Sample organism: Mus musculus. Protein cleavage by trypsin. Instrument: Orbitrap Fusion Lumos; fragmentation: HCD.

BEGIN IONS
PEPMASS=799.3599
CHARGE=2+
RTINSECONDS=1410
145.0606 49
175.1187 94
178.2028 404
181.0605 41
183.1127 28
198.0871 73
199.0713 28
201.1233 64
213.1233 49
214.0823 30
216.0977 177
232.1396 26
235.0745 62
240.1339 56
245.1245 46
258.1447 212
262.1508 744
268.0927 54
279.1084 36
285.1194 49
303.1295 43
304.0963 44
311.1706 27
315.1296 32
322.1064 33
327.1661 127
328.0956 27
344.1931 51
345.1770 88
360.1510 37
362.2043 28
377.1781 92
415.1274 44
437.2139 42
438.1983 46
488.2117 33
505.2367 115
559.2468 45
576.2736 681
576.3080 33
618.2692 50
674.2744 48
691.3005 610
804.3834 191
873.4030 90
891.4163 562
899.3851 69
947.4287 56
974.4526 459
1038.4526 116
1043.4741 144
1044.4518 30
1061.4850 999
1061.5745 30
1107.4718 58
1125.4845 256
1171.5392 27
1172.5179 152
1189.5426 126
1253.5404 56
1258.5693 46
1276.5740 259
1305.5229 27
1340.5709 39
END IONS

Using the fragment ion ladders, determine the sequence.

Precursor m/z 799.3599, charge 2+, neutral mass 1596.705 Da.

The y series is read from the C-terminus and starts from water plus a proton (19.018):
y1 175.1187: +156.1009 = R
y2 262.1508: +87.0321 = S
y3 377.1781: +115.0273 = D
y4 505.2367: +128.0586 = Q
y5 576.2736: +71.0369 = A
y6 691.3005: +115.0269 = D
y7 804.3834: +113.0829 = L/I
y8 891.4163: +87.0329 = S
y9 1038.4526: +147.0363 = M(+15.99)
y10 1125.4845: +87.0319 = S
y11 1253.5404: +128.0559 = Q
y12 1340.5709: +87.0305 = S
Intact peptide (MH+) less the final y ion: 257.14 = possibly R + T

Starting from a proton (1.007), the b series reads from the N-terminus:
b2 145.0606: +144.0533 = possibly G + S
b3 258.1447: +113.0841 = L/I
b4 345.1770: +87.0323 = S

Sequence with mass gaps: (144.0533 Da)LSQSM[+15.9949]SLDAQDSR. L stands for leucine or isoleucine, which have the same mass.

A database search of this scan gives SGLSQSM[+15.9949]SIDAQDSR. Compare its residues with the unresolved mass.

- SG: calculated 144.053, observed 144.0533
Calculated mass 1596.705 Da; observed 1596.705 Da.

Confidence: 99%
Assigned peaks:
b2	145.0606
y1	175.1187
int(LS-H2O)	183.1127
int(SQ-H2O)	198.0871
int(LS)	201.1233
int(SQ)	216.0977
int(SM[+15.9949])	235.0745
b3-H2O	240.1339
y2-NH3	245.1245
b3	258.1447
y2	262.1508
int(SQS-H2O)	285.1194
int(SQS)	303.1295
int(SM[+15.9949]S-H2O)	304.0963
int(DAQ)	315.1296
int(SM[+15.9949]S)	322.1064
b4-H2O	327.1661
b4	345.1770
y3-NH3	360.1510
y3	377.1781
y4-NH3	488.2117
y4	505.2367
y5-NH3	559.2468
y5	576.2736
y11-H2O++	618.2692
y6-NH3	674.2744
y6	691.3005
y7	804.3834
y8-H2O	873.4030
y8	891.4163
y9-CH4SO	974.4526
y9	1038.4526
y10-CH4SO	1061.4850
y10-H2O	1107.4718
y10	1125.4845
y11-CH4SO	1189.5426
y11	1253.5404
y12-CH4SO	1276.5740
y12	1340.5709